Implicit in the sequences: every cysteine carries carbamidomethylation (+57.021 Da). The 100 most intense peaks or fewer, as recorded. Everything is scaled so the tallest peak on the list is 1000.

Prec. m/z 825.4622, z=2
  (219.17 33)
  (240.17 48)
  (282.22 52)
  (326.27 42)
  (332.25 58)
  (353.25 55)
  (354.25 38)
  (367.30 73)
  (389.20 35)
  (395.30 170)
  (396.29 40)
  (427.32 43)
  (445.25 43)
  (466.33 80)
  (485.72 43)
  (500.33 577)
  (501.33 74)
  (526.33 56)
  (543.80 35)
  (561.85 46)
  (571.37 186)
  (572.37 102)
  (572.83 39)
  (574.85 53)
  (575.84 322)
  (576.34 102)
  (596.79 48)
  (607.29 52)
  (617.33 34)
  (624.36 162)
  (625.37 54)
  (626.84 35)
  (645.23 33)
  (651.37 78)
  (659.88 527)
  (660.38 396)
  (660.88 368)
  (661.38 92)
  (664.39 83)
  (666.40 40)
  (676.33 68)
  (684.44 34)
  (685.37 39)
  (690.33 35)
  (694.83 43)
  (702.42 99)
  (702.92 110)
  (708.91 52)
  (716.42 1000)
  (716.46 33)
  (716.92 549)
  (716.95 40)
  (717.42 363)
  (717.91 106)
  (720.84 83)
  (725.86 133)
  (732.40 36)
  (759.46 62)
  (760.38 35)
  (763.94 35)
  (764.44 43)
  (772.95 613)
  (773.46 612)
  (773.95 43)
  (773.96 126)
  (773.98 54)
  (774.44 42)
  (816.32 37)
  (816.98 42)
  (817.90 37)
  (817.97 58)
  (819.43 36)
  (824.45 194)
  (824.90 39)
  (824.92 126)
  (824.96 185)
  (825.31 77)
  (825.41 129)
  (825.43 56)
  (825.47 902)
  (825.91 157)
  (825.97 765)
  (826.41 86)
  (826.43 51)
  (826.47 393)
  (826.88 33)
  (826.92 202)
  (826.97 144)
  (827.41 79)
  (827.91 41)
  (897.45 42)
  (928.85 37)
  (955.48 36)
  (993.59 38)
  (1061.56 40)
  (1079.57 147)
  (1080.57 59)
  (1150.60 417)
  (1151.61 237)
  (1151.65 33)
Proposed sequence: KAVDHINSTIAPALIS, 99%
Modified residues: none
Molecular formula: C73H124N20O23
Theoretical neutral mass: 1648.9148 Da
Mass error: -3.0 ppm
Matched intensity: 35%
Backbone bonds with an ion: 9 of 15
Source protein: Gamma-enolase (ENO2, P09104)
Species: Homo sapiens
Neutral mass: 1648.910 Da
Order not fixed by the main ion series: K1-A2, V3-I6, N7-T9
Peak assignments:
219.17  y2
332.25  y3
500.33  y5
571.37  y6
684.44  y7
725.86  y14^2+
664.39  b6
1079.57  b10
1150.60  b11
575.84  b11^2+
624.36  b12^2+
659.88  b13^2+
716.42  b14^2+
772.95  b15^2+
666.40  y7-H2O
282.22  b3-NH3
1061.56  b10-H2O
501.33  y5 iso1
1080.57  b10 iso1
1151.61  b11 iso1

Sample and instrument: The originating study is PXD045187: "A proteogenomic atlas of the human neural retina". The sample originates from Homo sapiens. Recorded for this sample: material: neural retina; clinical group: healthy (no visual impairment). Digestion of the proteins employed chymotrypsin. The mass spectrometer used for acquisition was timsTOF Pro 2. The fragment scans are low resolution (about ±0.5 m/z).